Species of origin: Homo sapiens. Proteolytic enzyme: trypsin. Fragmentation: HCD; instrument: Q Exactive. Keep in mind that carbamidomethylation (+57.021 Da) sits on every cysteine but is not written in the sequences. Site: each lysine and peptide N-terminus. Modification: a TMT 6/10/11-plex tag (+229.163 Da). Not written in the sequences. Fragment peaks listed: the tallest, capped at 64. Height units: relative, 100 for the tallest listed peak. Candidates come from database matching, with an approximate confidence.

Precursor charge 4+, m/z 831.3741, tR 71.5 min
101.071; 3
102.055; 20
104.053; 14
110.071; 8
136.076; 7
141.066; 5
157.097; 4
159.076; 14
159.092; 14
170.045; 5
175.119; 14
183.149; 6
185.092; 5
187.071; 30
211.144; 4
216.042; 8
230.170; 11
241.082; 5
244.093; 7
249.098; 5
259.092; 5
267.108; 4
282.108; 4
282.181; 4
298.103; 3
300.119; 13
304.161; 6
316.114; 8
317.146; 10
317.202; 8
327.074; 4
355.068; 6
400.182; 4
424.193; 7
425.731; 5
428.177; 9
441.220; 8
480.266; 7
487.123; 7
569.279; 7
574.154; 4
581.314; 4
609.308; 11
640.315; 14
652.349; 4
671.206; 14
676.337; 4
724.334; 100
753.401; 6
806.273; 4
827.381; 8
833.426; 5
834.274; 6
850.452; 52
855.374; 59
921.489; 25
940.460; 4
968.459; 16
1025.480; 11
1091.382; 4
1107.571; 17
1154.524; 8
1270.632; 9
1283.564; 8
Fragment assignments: y_1 +R = 175.119, y_2 +E = 304.161, y_3 +H = 441.220, y_4 +Q = 569.279, y_5 +A = 640.315, y_6 +L = 753.401, y_7 +P = 850.452, y_7++ = 425.731, y_8 +A = 921.489, y_9 +W = 1107.571, y_10 +Y = 1270.632, b_1 +S = 317.202, b_2 +Y = 480.266, b_3 +E = 609.308, b_4 +D = 724.334, b_5 +M = 855.374, b_6 +I = 968.459, b_7 +G = 1025.480, b_8 +E = 1154.524, b_9 +E = 1283.564, y_3-NH3 = 424.193, y_7-NH3 = 833.426, a_3 = 581.314, a_5 = 827.381, a_6 = 940.460, internal-PS-CO = 157.097, internal-GE-CO = 159.076, internal-PL-CO = 183.149, internal-PS = 185.092, internal-GE = 187.071, internal-PL = 211.144, internal-EE-H2O = 241.082, internal-DQ = 244.093, internal-HE-H2O = 249.098, internal-EE = 259.092, internal-HE = 267.108, internal-PSD-H2O = 282.108, internal-APL = 282.181, internal-GEE-H2O = 298.103, internal-PSD = 300.119, internal-GEE = 316.114, internal-PSDQ = 428.177, internal-DQY[Phospho] = 487.123, internal-SDQY[Phospho] = 574.154, internal-PSDQY[Phospho] = 671.206, internal-PLAQHE = 676.337, internal-PSDQY[Phospho]Y = 834.274, immonium Q = 101.071, immonium E = 102.055, immonium M = 104.053, immonium H = 110.071, immonium Y = 136.076, immonium W = 159.092, immonium Y(ph) = 216.042, cleaved tag = 230.170
Putative IDs:
1) SYEDMIGEEVPSDQY[Phospho]YWAPLAQHER [0.70]
2) SYEDMIGEEVPS[Phospho]DQYYWAPLAQHER [0.25]
The fragments leave the site open.
From protein: Catenin delta-1 (CTNND1, O60716); Organism: Homo sapiens; Precursor neutral mass: 3321.467 Da